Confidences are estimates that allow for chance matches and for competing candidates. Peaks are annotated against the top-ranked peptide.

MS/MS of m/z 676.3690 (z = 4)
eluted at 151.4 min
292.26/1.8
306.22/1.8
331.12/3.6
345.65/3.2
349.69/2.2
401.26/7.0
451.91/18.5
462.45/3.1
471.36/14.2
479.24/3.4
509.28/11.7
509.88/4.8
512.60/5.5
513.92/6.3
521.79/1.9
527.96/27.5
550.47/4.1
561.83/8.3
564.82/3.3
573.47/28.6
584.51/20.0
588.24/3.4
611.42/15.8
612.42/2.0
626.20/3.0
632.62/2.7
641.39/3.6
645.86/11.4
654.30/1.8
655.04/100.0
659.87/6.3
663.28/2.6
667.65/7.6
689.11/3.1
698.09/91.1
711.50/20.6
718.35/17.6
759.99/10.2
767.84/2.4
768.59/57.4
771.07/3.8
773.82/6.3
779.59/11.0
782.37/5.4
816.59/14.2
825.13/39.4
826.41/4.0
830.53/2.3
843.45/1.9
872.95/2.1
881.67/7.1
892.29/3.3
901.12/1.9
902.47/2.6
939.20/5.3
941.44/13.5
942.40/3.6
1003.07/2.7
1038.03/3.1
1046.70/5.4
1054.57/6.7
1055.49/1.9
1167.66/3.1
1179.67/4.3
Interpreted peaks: 902.47 (y6), 451.91 (y6++), 509.28 (y7++), 573.47 (y8++), 655.04 (y9++), 711.50 (y10++), 768.59 (y11++), 825.13 (y12++), 881.67 (y13++), 939.20 (y14++), 1003.07 (y15++), 1046.70 (y16++), 401.26 (b2), 611.42 (b4), 826.41 (b6), 941.44 (b7), 471.36 (b7++), 1054.57 (b8), 527.96 (b8++), 1167.66 (b9), 584.51 (b9++), 641.39 (b10++), 698.09 (b11++), 779.59 (b12++), 612.42 (b4 iso1), 942.40 (b7 iso1), 1055.49 (b8 iso1)
Candidates, best first:
  [+229.1629]-GNPLSQDILNLYQDPDGTRK[+229.1629] [99%]
Molecular formula: C112[13C]8H194N30[15N]2O38
Theoretical neutral mass: 2701.4441 Da
Precursor error: +1.0 ppm
Backbone bonds with an ion: 12 of 19
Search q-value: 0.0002
Protein match: CCR4-NOT transcription complex subunit 6-like (CNOT6L, Q96LI5)
Species: Homo sapiens
Precursor neutral mass: 2701.447 Da

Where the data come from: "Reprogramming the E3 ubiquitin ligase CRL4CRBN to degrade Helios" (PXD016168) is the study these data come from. The sample is from Homo sapiens. Conditions of this sample: run type: fraction series; strain: Jurkat; material: cells; health: T-cell acute lymphoblastic leukemia cell line; time: 4 hours; tmt channels: vehicle (DMSO) x3, ALV1 1 µM, ALV2 1 µM; fraction: 5. Digestion enzyme: trypsin. Instrument and fragmentation method: Orbitrap Fusion Lumos, CID. The fragment scans are low resolution (about ±0.5 m/z).